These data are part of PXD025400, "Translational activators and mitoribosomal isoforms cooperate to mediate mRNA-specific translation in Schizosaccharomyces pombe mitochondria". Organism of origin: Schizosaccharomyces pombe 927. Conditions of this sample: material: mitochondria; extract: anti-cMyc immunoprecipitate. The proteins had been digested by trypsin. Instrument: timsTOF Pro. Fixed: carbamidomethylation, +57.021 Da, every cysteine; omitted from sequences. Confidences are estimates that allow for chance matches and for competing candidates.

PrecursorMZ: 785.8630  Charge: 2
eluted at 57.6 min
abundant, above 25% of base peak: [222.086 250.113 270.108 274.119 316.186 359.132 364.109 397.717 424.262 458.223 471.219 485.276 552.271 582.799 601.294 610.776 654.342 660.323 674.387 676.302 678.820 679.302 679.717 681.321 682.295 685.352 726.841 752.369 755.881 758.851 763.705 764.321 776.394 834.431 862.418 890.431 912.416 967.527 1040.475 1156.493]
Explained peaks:
mz,ion
552.271,y4
681.321,y5 +E
316.186,b3 +TTL
660.323,b6 +TDQ
676.302,y11-17^2
726.841,y12-17^2
Best candidate: TTLTDQTEEFTER (strong, 90%)
Modified residues: none
Calculated mass: 1569.7158 Da
Cleavages seen: 4 of 12
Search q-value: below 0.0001
Protein: Oxysterol-binding protein homolog C2F12.05c (SPBC2F12.05c, O14340)
Protein positions: 629-641
Measured neutral mass: 1569.711 Da